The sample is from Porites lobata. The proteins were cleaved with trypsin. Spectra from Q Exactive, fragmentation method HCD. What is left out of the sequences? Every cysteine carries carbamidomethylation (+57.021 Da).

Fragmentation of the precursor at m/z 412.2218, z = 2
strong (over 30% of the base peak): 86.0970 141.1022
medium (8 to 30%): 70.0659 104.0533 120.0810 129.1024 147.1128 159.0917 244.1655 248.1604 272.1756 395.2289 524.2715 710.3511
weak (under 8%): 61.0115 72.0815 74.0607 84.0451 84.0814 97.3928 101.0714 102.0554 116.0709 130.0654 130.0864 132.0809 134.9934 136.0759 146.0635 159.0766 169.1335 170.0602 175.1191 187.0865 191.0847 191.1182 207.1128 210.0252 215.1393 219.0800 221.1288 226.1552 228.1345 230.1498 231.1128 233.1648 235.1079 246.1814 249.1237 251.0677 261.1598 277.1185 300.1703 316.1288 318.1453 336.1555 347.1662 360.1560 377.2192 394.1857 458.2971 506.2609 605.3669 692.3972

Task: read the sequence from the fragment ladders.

Precursor neutral mass is 822.429 Da (m/z 412.2218, charge state 2+).

For the y series, read from the C-terminus and start from water plus a proton (19.018):
y1 147.1128: +128.0950 = K
y2 244.1655: +97.0527 = P
y4 458.2971: +214.1316 = possibly L/I + T
y5 605.3669: +147.0698 = F
y6 692.3972: +87.0303 = S
Mass difference, last y ion to MH+: 131.04 = M

From these steps alone: MSF{214.1316}PK.

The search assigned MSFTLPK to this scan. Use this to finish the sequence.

TL weighs 214.132, for the gap of 214.1316.
Total: 822.431 Da calculated, 822.429 Da from the precursor.

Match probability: 98%
Peaks accounted for: 70.0659 is imm(P), 74.0607 is imm(T), 84.0814 is imm(K-NH3), 86.0970 is imm(L/I), 104.0533 is imm(M), 120.0810 is imm(F), 129.1024 is y1-H2O, 130.0864 is y1-NH3, 147.1128 is y1, 191.0847 is a2, 207.1128 is internal SF-CO, 215.1393 is internal TL, 219.0800 is b2, 221.1288 is internal FT-CO, 226.1552 is y2-H2O, 231.1128 is internal FT-H2O, 235.1079 is internal SF, 244.1655 is y2, 249.1237 is internal FT, 318.1453 is internal SFT-H2O, 336.1555 is internal SFT, 458.2971 is y4, 605.3669 is y5, 692.3972 is y6